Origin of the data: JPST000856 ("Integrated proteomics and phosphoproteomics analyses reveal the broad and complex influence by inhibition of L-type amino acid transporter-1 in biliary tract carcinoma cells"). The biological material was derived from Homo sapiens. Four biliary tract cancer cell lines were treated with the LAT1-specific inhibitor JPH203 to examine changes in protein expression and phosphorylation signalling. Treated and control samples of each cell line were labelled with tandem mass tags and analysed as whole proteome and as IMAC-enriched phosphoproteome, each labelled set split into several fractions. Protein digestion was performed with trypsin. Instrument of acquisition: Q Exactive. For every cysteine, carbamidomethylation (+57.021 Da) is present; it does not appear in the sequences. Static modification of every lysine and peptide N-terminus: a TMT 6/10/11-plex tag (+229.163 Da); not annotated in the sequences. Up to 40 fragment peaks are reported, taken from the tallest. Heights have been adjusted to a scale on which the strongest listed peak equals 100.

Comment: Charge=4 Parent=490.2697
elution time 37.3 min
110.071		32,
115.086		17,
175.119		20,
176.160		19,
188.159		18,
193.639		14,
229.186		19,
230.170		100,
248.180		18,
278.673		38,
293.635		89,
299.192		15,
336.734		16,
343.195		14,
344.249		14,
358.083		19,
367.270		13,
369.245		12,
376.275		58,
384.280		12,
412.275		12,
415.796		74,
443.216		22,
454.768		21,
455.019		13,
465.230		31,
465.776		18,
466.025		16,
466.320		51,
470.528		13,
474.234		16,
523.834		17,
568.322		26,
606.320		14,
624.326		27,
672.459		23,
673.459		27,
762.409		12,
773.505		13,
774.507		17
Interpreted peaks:
230.17 → tag ion
415.80 → y3²⁺
376.28 → y1
466.32 → y4²⁺
278.67 → b3-H3PO4²⁺
465.23 → b6-H3PO4²⁺
465.78 → precursor-H3PO4⁴⁺
523.83 → y5²⁺
466.03 → precursor-H3PO4⁴⁺+i
193.64 → b1²⁺
343.20 → b4-H3PO4²⁺
367.27 → y2²⁺
Top candidate: RTS[Phospho]EEDTPKK, probability 90%; or RT[Phospho]SEEDTPKK, probability 10%
Modified residues: phosphorylation on S3
Chemical formula: C72[13C]12H144N18[15N]3O29P
Precursor error: +0.4 ppm
Share of listed intensity explained: 44%
Bond coverage: 6 of 9
Taxon: Homo sapiens
Precursor neutral mass: 1957.050 Da